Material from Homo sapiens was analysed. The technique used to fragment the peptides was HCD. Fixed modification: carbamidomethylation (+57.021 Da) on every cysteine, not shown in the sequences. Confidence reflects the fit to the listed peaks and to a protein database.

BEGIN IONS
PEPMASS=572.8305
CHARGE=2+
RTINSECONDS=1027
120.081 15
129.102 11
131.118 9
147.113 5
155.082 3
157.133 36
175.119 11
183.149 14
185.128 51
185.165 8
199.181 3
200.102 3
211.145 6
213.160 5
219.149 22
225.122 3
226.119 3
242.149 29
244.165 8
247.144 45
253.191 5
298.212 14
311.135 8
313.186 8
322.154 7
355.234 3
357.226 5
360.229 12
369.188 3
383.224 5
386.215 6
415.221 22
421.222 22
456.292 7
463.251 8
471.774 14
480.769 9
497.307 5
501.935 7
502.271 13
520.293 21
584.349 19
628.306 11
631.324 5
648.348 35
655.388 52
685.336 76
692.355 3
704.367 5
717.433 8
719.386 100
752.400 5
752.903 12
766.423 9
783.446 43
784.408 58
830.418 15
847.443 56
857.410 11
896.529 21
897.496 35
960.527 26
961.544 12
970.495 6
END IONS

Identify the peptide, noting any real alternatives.
- ALLQAQVVM[Oxidation]R: 0.99

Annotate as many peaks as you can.
157.133 = a2; 175.119 = y1; 185.128 = b2; 298.212 = b3; 313.186 = int. LQA; 322.154 = y2; 355.234 = int. LLQ; 357.226 = y3-CH4SO; 421.222 = y3; 456.292 = y4-CH4SO; 480.769 = y8 2+; 497.307 = b5; 520.293 = y4; 584.349 = y5-CH4SO; 631.324 = y5-NH3; 648.348 = y5; 655.388 = y6-CH4SO; 719.386 = y6; 783.446 = y7-CH4SO; 830.418 = y7-NH3; 847.443 = y7; 896.529 = y8-CH4SO; 960.527 = y8

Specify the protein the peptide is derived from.
Cleavage stimulation factor subunit 2 (CSTF2, P33240), residues 171 to 180; the same sequence is also encoded elsewhere (other genes: 1).

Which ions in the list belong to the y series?
y1, y2, y3, y4, y5, y6, y7 and y8.

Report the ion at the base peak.
The ion observed at m/z 719.386 is y6. It represents the last 6 residues (AQVVMR), charge 1+.